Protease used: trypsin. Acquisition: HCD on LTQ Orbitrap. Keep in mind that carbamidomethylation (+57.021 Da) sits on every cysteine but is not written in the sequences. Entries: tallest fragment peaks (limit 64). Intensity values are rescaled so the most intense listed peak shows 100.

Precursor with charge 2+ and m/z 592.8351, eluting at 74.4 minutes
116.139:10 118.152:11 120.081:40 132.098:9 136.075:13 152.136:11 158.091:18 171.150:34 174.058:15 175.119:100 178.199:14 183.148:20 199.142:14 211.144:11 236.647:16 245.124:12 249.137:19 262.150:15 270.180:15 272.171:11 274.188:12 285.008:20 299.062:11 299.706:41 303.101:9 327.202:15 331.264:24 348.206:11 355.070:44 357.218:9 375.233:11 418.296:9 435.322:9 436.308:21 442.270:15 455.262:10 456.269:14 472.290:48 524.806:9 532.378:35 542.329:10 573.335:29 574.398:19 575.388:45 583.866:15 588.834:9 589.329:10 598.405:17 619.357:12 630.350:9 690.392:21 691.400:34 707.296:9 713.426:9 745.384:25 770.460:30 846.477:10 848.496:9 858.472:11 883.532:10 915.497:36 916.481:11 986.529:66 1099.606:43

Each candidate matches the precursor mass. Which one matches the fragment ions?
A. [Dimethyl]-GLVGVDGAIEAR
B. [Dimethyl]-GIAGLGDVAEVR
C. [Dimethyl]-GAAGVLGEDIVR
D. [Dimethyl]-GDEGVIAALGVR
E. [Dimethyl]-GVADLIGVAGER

Select B ([Dimethyl]-GIAGLGDVAEVR). The counts of b and y ions that match are 4 for A, 11 for B, 3 for C, 3 for D and 2 for E.

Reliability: fairly high, 90%
Annotated peaks: 175.119 = y1; 986.529 = y10; 1099.606 = y11; 915.497 = y9; 171.150 = a2; 573.335 = y5; 745.384 = y7; 158.091 = y1-NH3; 270.180 = b3; 327.202 = b4; 199.142 = b2; 274.188 = y2; 858.472 = y8